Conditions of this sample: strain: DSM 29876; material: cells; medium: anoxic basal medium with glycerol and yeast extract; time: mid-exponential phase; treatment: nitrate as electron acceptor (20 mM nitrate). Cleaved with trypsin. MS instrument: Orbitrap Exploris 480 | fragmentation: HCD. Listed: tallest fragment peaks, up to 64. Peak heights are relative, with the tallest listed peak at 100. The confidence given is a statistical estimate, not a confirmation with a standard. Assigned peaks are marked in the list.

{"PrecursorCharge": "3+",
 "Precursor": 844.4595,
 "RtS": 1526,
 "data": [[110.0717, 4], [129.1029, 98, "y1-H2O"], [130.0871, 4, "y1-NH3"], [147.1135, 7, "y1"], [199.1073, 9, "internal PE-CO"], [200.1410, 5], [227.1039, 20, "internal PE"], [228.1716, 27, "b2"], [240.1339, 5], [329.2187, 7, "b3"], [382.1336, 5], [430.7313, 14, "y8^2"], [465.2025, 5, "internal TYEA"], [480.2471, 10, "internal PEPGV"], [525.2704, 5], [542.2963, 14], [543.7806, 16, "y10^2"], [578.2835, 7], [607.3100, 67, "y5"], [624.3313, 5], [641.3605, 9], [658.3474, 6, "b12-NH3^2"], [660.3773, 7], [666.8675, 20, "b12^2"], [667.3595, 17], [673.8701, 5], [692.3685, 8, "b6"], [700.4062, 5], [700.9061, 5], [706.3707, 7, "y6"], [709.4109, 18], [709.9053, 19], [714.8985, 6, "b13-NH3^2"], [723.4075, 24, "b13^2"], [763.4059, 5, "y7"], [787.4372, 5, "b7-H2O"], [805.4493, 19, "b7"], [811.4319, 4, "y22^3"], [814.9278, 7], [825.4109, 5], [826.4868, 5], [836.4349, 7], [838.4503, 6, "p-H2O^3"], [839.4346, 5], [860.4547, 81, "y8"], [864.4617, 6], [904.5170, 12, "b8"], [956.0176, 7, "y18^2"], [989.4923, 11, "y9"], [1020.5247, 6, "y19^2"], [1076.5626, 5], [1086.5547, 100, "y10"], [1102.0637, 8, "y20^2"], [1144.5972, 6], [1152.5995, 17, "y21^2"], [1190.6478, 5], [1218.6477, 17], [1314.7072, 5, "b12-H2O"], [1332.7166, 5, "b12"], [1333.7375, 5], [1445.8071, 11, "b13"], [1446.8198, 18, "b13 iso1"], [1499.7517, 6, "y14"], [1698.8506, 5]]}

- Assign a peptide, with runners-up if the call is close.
  VKTYEAIVKGENIPEPGVPESFK
Confidence in the match: 99%